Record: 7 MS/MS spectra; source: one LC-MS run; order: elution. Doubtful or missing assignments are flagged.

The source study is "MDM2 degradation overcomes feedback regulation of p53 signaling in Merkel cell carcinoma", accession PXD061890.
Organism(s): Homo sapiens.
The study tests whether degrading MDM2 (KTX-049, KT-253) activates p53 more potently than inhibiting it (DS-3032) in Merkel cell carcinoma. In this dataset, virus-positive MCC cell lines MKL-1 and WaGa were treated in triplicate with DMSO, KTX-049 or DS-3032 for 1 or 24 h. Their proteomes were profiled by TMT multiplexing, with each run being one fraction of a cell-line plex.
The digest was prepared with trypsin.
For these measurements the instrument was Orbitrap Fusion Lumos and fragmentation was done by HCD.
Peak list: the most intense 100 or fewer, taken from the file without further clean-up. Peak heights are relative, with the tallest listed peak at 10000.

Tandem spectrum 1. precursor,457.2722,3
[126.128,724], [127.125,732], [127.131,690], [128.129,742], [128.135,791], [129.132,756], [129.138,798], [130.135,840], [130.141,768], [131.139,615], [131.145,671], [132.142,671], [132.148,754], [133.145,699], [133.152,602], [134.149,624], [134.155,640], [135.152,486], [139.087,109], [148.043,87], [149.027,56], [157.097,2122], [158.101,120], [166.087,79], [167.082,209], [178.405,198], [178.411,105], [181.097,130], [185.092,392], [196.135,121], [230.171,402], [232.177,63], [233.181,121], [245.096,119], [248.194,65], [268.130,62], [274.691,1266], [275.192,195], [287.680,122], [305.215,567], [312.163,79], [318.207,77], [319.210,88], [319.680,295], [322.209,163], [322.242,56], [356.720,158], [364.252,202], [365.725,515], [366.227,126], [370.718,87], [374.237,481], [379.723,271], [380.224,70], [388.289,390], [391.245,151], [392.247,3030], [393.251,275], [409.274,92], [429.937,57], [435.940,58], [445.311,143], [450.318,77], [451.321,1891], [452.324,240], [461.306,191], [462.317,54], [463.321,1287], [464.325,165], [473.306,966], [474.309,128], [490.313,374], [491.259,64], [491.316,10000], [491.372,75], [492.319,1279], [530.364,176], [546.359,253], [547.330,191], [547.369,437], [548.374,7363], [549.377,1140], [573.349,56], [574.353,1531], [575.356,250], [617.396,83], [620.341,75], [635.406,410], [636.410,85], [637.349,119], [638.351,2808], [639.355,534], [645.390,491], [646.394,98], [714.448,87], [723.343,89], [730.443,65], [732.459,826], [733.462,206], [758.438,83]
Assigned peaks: none made
Candidates, best first: no confident match
Observed mass: 1368.795 Da

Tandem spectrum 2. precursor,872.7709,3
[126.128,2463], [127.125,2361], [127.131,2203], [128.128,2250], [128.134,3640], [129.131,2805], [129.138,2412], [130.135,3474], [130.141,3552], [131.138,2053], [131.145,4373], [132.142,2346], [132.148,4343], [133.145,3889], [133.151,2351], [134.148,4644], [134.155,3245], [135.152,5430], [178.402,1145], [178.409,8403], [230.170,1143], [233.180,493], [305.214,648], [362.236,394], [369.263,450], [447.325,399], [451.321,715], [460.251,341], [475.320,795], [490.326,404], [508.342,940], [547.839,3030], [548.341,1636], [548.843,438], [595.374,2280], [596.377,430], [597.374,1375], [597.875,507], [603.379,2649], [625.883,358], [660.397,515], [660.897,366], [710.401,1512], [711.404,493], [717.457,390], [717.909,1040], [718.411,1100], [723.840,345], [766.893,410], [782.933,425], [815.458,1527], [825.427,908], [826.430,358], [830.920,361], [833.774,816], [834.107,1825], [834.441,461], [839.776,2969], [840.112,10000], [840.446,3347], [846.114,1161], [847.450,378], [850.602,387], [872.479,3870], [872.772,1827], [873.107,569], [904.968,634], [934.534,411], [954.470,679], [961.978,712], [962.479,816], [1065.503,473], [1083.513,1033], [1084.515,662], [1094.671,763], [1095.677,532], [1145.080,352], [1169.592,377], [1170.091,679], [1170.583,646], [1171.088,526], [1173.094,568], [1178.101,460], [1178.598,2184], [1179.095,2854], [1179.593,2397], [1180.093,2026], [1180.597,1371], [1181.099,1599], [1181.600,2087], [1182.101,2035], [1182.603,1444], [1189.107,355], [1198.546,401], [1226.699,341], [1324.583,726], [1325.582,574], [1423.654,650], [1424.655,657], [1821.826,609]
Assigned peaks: none made
Candidates, best first: unknown
Observed mass: 2615.291 Da

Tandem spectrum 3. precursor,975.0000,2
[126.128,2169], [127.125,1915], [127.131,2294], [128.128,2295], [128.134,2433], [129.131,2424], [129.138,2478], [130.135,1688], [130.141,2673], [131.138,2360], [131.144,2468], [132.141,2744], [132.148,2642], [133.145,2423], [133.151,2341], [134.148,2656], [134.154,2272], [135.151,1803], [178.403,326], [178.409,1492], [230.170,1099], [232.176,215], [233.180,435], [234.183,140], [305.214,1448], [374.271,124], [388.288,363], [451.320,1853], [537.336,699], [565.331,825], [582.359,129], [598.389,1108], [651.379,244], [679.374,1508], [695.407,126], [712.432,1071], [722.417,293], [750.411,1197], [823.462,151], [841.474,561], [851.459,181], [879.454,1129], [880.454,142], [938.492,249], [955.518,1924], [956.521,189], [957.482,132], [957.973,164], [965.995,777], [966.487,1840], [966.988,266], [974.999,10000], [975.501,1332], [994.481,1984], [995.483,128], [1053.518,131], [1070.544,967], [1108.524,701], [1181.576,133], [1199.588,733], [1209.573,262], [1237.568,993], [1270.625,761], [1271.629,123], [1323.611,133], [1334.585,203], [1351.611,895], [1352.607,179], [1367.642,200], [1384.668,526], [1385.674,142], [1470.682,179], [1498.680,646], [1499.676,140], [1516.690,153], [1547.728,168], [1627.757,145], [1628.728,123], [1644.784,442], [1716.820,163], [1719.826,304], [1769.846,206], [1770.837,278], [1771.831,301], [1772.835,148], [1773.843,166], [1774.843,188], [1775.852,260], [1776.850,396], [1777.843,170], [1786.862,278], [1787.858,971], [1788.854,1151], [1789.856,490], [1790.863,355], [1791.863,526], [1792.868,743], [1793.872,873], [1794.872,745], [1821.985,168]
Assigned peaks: none made
Candidates, best first: unknown
Observed mass: 1947.985 Da

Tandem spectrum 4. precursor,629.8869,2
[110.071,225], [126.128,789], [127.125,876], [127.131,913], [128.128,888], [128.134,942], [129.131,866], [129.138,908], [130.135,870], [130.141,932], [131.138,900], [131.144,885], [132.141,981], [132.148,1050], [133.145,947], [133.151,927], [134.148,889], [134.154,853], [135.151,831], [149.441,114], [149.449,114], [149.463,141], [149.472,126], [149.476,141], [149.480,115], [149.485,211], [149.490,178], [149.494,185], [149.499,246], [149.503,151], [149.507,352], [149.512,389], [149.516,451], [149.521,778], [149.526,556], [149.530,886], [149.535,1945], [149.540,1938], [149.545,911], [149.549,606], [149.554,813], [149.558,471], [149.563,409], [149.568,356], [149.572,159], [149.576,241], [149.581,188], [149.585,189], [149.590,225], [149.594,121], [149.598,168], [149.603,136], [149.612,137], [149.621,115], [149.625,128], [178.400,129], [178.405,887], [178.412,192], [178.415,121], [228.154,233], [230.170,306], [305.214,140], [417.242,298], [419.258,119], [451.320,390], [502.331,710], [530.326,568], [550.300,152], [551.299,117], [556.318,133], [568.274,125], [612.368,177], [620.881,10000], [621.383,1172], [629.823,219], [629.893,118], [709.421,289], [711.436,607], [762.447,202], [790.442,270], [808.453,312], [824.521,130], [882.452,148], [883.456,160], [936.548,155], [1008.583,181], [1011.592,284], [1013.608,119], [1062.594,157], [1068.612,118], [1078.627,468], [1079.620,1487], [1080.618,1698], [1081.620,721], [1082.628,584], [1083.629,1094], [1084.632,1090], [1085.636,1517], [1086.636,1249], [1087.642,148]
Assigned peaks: none made
Candidates, best first: unassigned
Observed mass: 1257.759 Da

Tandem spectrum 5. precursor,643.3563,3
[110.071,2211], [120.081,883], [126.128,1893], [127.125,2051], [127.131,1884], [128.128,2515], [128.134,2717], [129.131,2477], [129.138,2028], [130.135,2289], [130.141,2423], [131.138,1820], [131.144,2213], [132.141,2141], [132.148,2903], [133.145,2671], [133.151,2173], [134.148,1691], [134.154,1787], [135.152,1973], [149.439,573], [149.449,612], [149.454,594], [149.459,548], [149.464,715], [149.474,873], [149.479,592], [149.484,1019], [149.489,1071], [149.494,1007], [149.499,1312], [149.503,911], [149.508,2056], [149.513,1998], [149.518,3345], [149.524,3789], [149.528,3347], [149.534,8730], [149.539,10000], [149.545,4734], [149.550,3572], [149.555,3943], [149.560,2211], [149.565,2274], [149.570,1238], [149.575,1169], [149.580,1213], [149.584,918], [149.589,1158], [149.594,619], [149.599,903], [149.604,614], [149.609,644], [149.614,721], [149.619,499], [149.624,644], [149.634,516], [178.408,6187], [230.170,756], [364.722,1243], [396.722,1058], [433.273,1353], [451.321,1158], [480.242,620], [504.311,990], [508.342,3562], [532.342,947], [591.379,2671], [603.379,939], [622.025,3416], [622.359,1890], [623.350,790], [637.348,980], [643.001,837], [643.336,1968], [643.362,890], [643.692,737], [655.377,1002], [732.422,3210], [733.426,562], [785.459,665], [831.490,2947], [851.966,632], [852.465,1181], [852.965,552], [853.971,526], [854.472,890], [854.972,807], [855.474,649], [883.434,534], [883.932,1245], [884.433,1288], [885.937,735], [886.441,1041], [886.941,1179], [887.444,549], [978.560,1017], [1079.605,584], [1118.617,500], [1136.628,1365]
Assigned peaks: none made
Candidates, best first: unidentified
Observed mass: 1927.047 Da

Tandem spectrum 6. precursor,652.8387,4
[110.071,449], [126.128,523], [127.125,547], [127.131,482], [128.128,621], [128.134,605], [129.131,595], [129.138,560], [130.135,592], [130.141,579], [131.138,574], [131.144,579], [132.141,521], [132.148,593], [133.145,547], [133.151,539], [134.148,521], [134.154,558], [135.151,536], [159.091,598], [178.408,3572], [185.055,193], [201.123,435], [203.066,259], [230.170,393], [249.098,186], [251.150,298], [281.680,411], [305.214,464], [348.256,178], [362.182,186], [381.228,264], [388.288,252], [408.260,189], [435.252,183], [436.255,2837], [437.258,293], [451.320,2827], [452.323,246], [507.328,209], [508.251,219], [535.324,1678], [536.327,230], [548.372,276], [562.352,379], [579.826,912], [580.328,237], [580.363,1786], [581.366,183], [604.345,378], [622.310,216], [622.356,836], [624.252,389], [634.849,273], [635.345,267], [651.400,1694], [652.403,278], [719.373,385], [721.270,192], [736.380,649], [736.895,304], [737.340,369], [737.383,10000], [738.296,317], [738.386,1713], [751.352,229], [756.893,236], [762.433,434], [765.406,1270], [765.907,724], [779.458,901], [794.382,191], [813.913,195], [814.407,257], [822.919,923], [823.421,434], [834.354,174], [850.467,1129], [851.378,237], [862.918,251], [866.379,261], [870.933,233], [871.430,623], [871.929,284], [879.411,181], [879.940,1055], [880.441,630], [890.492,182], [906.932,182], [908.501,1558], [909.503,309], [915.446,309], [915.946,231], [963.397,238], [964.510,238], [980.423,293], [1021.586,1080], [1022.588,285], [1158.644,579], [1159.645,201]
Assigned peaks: none made
Candidates, best first: no reliable match
Observed mass: 2607.326 Da

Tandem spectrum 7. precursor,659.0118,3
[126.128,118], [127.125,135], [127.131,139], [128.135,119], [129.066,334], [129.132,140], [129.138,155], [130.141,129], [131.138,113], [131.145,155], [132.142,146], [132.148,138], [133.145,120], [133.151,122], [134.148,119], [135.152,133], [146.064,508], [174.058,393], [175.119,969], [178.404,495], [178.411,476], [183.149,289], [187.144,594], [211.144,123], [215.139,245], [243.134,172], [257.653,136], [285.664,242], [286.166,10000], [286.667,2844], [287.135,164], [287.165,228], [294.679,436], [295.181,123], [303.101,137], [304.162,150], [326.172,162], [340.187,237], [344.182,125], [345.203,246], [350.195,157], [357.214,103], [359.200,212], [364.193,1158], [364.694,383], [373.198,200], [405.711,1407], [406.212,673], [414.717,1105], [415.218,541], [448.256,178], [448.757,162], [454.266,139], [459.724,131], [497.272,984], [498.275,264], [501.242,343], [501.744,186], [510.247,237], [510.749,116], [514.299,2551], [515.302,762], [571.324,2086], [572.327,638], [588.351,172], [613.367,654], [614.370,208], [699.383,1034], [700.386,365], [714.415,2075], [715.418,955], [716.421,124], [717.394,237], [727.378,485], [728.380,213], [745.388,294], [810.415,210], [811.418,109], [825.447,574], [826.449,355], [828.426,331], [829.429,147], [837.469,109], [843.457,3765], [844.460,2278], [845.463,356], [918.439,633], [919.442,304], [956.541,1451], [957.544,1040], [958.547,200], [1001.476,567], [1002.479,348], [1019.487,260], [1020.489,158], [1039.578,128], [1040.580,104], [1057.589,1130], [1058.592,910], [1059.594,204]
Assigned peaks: none made
Candidates, best first: unidentified
Observed mass: 1974.014 Da